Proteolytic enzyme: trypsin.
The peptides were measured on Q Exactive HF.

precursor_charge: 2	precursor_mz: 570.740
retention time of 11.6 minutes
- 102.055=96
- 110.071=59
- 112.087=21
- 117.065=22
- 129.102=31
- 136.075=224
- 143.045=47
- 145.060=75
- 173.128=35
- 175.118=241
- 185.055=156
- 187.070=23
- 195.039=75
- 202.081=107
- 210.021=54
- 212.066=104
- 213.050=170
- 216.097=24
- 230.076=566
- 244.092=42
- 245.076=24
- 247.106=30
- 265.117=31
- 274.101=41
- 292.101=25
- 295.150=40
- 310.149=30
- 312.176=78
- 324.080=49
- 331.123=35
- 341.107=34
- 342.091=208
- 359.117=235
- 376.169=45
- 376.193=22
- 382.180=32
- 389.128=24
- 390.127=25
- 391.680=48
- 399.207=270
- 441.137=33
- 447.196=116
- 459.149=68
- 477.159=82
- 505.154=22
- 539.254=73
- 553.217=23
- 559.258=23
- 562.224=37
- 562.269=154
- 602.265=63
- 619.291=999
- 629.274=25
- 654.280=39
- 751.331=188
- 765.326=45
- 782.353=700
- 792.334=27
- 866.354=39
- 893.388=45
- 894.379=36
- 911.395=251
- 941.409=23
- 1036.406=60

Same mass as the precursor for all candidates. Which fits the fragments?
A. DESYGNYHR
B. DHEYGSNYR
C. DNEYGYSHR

Answer: C
Ion types: b and y; matched: 4 for A, 2 for B and 11 for C.

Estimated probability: 99%
Labelled peaks: 102.055 = E immonium | 110.071 = H immonium | 112.087 = R-NH3 immonium | 136.075 = Y immonium | 175.118 = y_1 | 202.081 = a_2 | 212.066 = b_2-H2O | 213.050 = b_2-NH3 | 216.097 = internal NE-CO | 230.076 = b_2 | 244.092 = internal NE | 295.150 = y_2-NH3 | 310.149 = y_5 2+ | 312.176 = y_2 | 331.123 = a_3 | 341.107 = b_3-H2O | 342.091 = b_3-NH3 | 359.117 = b_3 | 382.180 = y_3-NH3 | 391.680 = y_6 2+ | 399.207 = y_3 | 447.196 = y_7-H2O 2+ | 505.154 = b_4-NH3 | 562.224 = p-NH3 2+ | 562.269 = y_4 | 602.265 = y_5-NH3 | 619.291 = y_5 | 765.326 = y_6-NH3 | 782.353 = y_6 | 893.388 = y_7-H2O | 911.395 = y_7